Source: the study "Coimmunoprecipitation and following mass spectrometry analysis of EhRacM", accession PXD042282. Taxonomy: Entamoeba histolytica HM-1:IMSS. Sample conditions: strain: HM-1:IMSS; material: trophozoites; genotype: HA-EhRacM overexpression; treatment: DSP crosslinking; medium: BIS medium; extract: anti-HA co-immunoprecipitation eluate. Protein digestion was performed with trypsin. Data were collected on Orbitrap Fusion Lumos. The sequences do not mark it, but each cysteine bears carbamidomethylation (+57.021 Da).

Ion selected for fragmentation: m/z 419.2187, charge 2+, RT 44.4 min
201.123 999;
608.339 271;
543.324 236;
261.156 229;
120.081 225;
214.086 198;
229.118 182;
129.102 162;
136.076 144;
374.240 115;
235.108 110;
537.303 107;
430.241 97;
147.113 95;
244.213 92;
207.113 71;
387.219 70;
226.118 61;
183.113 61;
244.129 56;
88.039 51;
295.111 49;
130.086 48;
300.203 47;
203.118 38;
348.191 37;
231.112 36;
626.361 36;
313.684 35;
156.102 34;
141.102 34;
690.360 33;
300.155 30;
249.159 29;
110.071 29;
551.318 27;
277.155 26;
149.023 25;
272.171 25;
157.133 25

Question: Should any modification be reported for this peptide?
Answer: Yes; oxidation on M2.

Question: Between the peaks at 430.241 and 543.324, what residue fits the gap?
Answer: Taking the difference yields 113.083, in agreement with leucine or isoleucine (L/I), residue mass 113.084.

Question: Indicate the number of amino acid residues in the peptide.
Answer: The peptide is 7 residues long.

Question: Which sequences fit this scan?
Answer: FM[+15.9949]LGTPR (near certain, 99%)

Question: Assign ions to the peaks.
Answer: immonium F 120.081; y4-NH3^2 207.113; b2-CH4SO 231.112; y2 272.171; b2 295.111; prec-CH4SO^2 387.219; y4 430.241; y5 543.324; y6-CH4SO 626.361; y6 690.360
Looks chimeric with: DLAYLNK, 2+, precursor 418.73. Ions: y1 147.113; b2 229.118; y2 261.156; b3 300.155; y3 374.240; y4 537.303; y5 608.339